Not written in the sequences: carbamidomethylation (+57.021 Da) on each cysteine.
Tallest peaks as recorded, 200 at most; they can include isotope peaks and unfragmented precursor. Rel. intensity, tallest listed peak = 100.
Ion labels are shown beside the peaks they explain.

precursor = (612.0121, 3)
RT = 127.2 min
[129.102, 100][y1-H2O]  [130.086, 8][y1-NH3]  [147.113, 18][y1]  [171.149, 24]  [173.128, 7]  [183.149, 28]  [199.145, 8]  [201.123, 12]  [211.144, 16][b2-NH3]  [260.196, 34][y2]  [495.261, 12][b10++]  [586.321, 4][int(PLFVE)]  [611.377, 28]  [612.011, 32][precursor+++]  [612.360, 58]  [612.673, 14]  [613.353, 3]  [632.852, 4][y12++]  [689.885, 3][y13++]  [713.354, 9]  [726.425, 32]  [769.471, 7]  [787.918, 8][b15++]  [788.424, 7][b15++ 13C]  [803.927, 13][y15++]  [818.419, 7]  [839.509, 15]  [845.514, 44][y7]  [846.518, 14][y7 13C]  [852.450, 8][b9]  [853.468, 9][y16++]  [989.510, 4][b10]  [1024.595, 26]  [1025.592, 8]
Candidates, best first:
1. KVEVNGPGAHPLFVELK (prob. 99%)
Formula: C85H136N22O23; Monoisotopic mass: 1833.0149 Da; Precursor error: -0.2 ppm; Matched intensity: 54%; Backbone bonds with an ion: 8 of 16; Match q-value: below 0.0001; Species: Pseudomonas putida; Order taken from the database: E3-V4, G6-A9, P11-E15

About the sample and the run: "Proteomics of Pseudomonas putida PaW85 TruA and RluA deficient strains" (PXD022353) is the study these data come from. The sample was obtained from Pseudomonas putida KT2440. Recorded for this sample: strain: PaW85 (KT2440 isogenic); material: whole cells; genotype: wild type; medium: M9 glucose + casamino acids; time: mid-log phase. The digestion used trypsin. The measurements were made on LTQ Orbitrap XL.